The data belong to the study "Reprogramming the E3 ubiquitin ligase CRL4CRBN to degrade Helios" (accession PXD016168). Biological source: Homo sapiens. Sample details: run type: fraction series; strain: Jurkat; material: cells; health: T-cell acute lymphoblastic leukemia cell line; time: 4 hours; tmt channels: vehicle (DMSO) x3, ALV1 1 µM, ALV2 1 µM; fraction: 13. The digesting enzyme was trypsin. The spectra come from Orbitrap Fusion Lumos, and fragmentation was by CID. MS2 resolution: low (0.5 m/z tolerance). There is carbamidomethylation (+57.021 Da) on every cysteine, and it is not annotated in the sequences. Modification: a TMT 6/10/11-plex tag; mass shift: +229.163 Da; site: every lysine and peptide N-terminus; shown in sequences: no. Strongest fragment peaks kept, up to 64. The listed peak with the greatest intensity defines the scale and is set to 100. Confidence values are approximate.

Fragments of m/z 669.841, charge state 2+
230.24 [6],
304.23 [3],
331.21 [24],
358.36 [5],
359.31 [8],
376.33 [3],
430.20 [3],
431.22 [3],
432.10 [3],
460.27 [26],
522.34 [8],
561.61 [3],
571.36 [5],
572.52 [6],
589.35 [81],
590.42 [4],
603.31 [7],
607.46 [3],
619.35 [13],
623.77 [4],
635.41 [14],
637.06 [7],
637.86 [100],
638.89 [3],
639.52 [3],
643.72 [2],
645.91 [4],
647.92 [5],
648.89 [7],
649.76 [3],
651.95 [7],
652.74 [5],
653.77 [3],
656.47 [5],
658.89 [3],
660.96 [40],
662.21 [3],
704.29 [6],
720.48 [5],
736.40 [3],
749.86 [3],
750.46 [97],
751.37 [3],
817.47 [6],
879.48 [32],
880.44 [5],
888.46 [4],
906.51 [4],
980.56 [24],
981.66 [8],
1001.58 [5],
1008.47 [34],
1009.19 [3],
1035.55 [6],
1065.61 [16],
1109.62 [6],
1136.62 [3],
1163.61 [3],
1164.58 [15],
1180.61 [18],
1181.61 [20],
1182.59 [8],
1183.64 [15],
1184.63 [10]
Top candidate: EYIDEEGVR
Estimated probability: 0.99
Explained intensity: 59%
Bond coverage: 8 of 8
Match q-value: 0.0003
Protein match: Histone deacetylase complex subunit SAP130 (SAP130, Q9H0E3)
Residues: 879-887
Observed mass: 1337.667 Da
Order not fixed by the main ion series: none
Peak labels: y3 at 331.21, y4 at 460.27, y5 at 589.35, y6 at 704.29, y7 at 817.47, y8 at 980.56, b1 at 359.31, b2 at 522.34, b3 at 635.41, b4 at 750.46, b5 at 879.48, b6 at 1008.47, b7 at 1065.61, b8 at 1164.58, y5-H2O at 571.36, a3 at 607.46, a8 at 1136.62, prec-H2O(2+) at 660.96, y5 M+1 at 590.42, b4 M+1 at 751.37, b5 M+1 at 880.44, y8 M+1 at 981.66